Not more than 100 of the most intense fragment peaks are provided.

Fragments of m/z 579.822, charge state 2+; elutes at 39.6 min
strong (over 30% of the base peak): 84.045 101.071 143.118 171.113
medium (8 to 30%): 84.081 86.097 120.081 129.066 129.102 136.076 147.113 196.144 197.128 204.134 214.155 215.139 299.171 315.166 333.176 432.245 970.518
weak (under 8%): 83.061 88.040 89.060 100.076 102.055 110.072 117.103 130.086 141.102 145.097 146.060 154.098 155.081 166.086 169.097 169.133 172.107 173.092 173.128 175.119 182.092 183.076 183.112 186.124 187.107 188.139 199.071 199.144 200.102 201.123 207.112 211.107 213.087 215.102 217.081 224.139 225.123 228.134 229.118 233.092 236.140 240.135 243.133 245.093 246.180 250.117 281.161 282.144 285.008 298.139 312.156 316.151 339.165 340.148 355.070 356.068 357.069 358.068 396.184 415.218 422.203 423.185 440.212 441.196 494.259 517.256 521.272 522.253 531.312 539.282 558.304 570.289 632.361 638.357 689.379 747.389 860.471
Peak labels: 84.045 -> imm(E-H2O), 84.081 -> imm(K-NH3), 86.097 -> imm(L/I), 88.040 -> imm(D), 101.071 -> imm(Q), 102.055 -> imm(E), 129.102 -> y1-H2O, 130.086 -> y1-NH3, 143.118 -> a2, 147.113 -> y1, 171.113 -> b2, 173.128 -> int(TV-CO), 183.112 -> int(TV-H2O), 186.124 -> y2-H2O, 187.107 -> y2-NH3, 199.071 -> int(DT-H2O), 199.144 -> int(VV), 201.123 -> int(TV), 204.134 -> y2, 217.081 -> int(DT), 228.134 -> int(VQ), 229.118 -> int(ID), 281.161 -> b3-H2O, 282.144 -> b3-NH3, 299.171 -> b3, 315.166 -> y3-H2O, 316.151 -> y3-NH3, 333.176 -> y3, 415.218 -> y4-NH3, 432.245 -> y4, 531.312 -> y5, 632.361 -> y6, 747.389 -> y7, 860.471 -> y8, 970.518 -> y9-H2O
Potential peptides:
* AVQIDTVVEGK | almost certain
Modified residues: none | Calculated monoisotopic mass: 1157.6292 Da | Intensity explained: 67% | Backbone bonds with an ion: 9 of 10 | Taxon: Priestia megaterium | Precursor neutral mass: 1157.629 Da | Order not fixed by the main ion series: A1-V2

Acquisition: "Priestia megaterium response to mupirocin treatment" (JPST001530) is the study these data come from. The sample derives from Priestia megaterium NBRC 15308 = ATCC 14581. Recorded for this sample: strain: NBRC 15308 (ATCC 14581). Peptides were generated by digestion with trypsin. Instrument: Q Exactive.